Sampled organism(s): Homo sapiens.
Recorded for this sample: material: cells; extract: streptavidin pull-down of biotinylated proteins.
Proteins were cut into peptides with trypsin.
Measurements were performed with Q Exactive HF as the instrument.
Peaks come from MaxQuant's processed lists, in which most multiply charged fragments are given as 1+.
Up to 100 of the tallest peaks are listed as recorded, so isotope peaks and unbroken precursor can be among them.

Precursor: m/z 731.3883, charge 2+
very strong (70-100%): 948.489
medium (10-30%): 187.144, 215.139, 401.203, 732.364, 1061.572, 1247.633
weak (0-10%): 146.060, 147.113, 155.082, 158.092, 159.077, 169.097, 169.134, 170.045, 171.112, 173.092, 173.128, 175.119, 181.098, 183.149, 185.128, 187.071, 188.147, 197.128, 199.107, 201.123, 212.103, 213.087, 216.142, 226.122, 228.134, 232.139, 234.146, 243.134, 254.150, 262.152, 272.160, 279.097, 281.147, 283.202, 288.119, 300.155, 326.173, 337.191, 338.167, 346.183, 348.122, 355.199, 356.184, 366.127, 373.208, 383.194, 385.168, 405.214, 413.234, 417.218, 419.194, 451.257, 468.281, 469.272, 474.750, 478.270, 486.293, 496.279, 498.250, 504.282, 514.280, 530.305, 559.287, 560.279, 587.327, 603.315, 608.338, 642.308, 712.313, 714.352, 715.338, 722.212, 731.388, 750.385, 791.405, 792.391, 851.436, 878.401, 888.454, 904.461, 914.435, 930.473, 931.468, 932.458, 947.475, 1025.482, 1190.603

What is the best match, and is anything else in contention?
TLGEIPTYGLAGNR 0.99

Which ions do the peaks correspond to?
158.092 [y1-17]; 159.077 [internal GE-28]; 171.112 [internal LG]; 175.119 [y1]; 181.098 [internal PT-18]; 185.128 [internal LA]; 187.071 [internal GE]; 187.144 [a2]; 188.147 [a2+i]; 197.128 [b2-18]; 199.107 [internal PT]; 215.139 [b2]; 216.142 [b2+i]; 243.134 [internal EI]; 254.150 [b3-18]; 272.160 [b3]; 300.155 [internal LGE]; 346.183 [y3]; 373.208 [a4]; 383.194 [b4-18]; 401.203 [b4]; 405.214 [internal YGLA]; 417.218 [y4]; 419.194 [internal PTYG]; 474.750 [y9(2+)]; 486.293 [a5]; 496.279 [b5-18]; 514.280 [b5]; 530.305 [y5]; 587.327 [y6]; 603.315 [internal PTYGLA]; 731.388 [parent(2+)]; 750.385 [y7]; 851.436 [y8]; 930.473 [y9-18]; 931.468 [y9-17]; 948.489 [y9]; 1061.572 [y10]; 1190.603 [y11]; 1247.633 [y12]